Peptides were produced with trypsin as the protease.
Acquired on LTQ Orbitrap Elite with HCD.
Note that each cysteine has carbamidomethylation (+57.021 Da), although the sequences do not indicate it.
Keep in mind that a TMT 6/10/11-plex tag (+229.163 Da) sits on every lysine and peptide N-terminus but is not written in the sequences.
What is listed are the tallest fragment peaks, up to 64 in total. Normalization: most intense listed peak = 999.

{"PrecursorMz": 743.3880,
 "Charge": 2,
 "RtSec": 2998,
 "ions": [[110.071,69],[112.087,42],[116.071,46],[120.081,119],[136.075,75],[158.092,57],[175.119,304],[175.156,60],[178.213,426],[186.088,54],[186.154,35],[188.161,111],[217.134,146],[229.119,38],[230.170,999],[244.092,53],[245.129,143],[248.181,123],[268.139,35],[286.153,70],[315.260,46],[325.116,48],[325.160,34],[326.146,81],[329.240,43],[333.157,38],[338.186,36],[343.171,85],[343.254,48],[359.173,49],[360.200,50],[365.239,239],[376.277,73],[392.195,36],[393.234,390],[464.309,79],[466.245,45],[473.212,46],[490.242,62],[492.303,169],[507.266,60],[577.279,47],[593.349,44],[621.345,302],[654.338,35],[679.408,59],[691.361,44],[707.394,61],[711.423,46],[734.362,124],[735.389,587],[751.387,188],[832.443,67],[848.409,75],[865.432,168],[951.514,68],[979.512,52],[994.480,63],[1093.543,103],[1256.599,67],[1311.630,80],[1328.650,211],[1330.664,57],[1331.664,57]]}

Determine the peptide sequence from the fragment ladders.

From precursor m/z 743.3880 and charge 2+, the neutral mass comes to 1484.761 Da.

Reading from the C-terminal end, the y series starts at water plus a proton (19.018):
y1 175.119: +156.101 = R
y3 360.200: +185.081 = a gap, perhaps A + N, or G + Q
y4 507.266: +147.066 = F
y5 654.338: +147.072 = F
y6 751.387: +97.049 = P
y7 865.432: +114.045 = N
y8 994.480: +129.048 = E
y9 1093.543: +99.063 = V
Step from the final y ion to the whole peptide (MH+): 392.23 = Y with the terminal +229.16

Reading the b ions from the N-terminus, with a proton (1.007) as the start:
b1 393.234: +392.227 = Y with the terminal +229.16
b2 492.303: +99.069 = V
b3 621.345: +129.042 = E
b4 735.389: +114.044 = N
b5 832.443: +97.054 = P
b6 979.512: +147.069 = F

So far the sequence reads YVENPFF<185.081>R, with masses in place of the unread parts.

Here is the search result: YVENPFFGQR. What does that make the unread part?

GQ accounts for the 185.081 gap (calc. 185.080).
Peptide mass: 1484.762 Da (calculated).

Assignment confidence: 99%
Ion assignments: intact tag at 230.170, b4 at 735.389, b1 at 393.234, y1 at 175.119, b3 at 621.345, a1 at 365.239, y6 at 751.387, b2 at 492.303, y7 at 865.432, int PF-CO at 217.134, int PF at 245.129, y6-NH3 at 734.362, immonium F at 120.081, y9 at 1093.543, y3-NH3 at 343.171, a2 at 464.309, y7-NH3 at 848.409, immonium Y at 136.075, y2-NH3 at 286.153, a6 at 951.514, b5 at 832.443, y8 at 994.480, y4-NH3 at 490.242, a4 at 707.394, y4 at 507.266, y1-NH3 at 158.092, int GQ at 186.088, int EN at 244.092, b6 at 979.512, y3 at 360.200, int NPF at 359.173, int PFFGQ at 577.279, a3 at 593.349, immonium R-NH3 at 112.087, int VE at 229.119, int FGQ at 333.157, int PFF at 392.195, y5 at 654.338